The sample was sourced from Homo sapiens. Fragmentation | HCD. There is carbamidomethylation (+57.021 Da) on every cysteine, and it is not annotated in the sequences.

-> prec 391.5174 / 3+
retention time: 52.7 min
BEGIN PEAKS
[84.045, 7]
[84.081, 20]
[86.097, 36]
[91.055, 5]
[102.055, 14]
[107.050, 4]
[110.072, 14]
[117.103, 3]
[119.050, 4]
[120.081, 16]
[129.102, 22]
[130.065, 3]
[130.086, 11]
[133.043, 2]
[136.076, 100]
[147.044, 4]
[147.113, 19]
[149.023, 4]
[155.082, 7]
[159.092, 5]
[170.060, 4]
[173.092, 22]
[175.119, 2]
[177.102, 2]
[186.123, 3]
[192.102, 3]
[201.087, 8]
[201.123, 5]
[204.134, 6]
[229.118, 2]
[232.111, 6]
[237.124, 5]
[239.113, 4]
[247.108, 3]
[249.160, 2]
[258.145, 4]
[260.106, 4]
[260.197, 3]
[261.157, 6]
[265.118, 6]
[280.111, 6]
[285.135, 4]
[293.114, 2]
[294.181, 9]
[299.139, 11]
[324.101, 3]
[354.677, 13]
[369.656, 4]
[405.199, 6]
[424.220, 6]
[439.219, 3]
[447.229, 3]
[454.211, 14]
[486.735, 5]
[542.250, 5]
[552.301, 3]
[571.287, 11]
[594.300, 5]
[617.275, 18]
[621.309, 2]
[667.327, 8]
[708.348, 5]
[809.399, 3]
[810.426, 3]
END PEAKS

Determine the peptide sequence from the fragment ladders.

The precursor, m/z 391.5174 with charge state 3+, has neutral mass 1171.530 Da.

y ladder (C-terminus first), start = water + proton (19.018):
y1 147.113: +128.095 = K
y2 204.134: +57.021 = G
y3 261.157: +57.023 = G
y4 424.220: +163.063 = Y
y5 571.287: +147.067 = F
y6 708.348: +137.061 = H
y7 809.399: +101.051 = T
From the last y ion to the intact peptide (MH+): 363.14 = a gap that this step does not resolve

Combined: (363.14 Da)THFYGGK. These steps give only the mass of each gap.

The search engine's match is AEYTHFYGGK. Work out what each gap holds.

Gap 363.14 -> AEY (363.143)
Whole peptide: calculated 1171.530 Da, measured 1171.530.

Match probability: 99%
Marked peaks: immonium Y = 136.08, y(1)-H2O+ = 129.10, a(2)+ = 173.09, immonium K-NH3 = 84.08, y(1)+ = 147.11, immonium F = 120.08, immonium E = 102.06, immonium H = 110.07, y(6)++ = 354.68, y(1)-NH3+ = 130.09, y(5)+ = 571.29, b(2)+ = 201.09, immonium E-H2O = 84.05, y(7)++ = 405.20, y(4)+ = 424.22, y(2)+ = 204.13, y(3)+ = 261.16, int. YT = 265.12, y(6)+ = 708.35, y(8)++ = 486.74, y(9)-H2O++ = 542.25, int. YT-CO = 237.12, int. TH = 239.11, int. HF = 285.14, y(7)+ = 809.40, y(2)-H2O+ = 186.12, int. YT-H2O = 247.11, int. EY = 293.11